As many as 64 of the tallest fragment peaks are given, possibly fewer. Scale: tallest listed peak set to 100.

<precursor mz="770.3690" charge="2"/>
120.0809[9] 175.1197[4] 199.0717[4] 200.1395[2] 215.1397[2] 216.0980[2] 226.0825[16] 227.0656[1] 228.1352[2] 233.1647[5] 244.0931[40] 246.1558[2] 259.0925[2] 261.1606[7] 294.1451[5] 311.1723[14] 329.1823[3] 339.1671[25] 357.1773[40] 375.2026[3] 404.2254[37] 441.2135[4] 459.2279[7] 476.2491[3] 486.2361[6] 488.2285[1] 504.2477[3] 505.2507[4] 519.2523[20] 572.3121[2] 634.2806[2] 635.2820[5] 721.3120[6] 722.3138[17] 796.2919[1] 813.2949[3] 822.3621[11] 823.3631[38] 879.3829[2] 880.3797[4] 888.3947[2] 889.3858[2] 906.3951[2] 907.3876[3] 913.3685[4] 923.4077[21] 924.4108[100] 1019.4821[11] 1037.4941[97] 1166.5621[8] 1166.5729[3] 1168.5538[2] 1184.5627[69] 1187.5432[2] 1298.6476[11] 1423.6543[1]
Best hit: ENLFLTTSDDGTAR [almost certain, 99%]
Calculated mass: 1538.7213 Da | Precursor mass error: +1.4 ppm | Explained intensity: 36% | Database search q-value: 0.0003 | Protein match: Angio-associated migratory cell protein (LOC113493329, A0A7E5VFK3) | Residues: 389-402 | Taxon: Trichoplusia ni | Order taken from the database: E1-N2, G11-T12
Assignments: y1 at 175.1197, y2 at 246.1558, y4 at 404.2254, y5 at 519.2523, y6 at 634.2806, y7 at 721.3120, y8 at 822.3621, y9 at 923.4077, b2 at 244.0931, b3 at 357.1773, b4 at 504.2477, b2-H2O at 226.0825, b2-NH3 at 227.0656, b3-H2O at 339.1671, b4-H2O at 486.2361, a2 at 216.0980, a3 at 329.1823, a4 at 476.2491, int NLF at 375.2026, imm. F at 120.0809

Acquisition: The study's record names Spodoptera frugiperda and Trichoplusia ni. Sample conditions: strain: High Five; material: cells; extract: tryptic peptides, high pH reversed-phase prefractionated; method: MaxQuant Andromeda peak list, HCD FTMS. Protein digestion was performed with trypsin. Note that fragments of known charge are reported as if singly charged.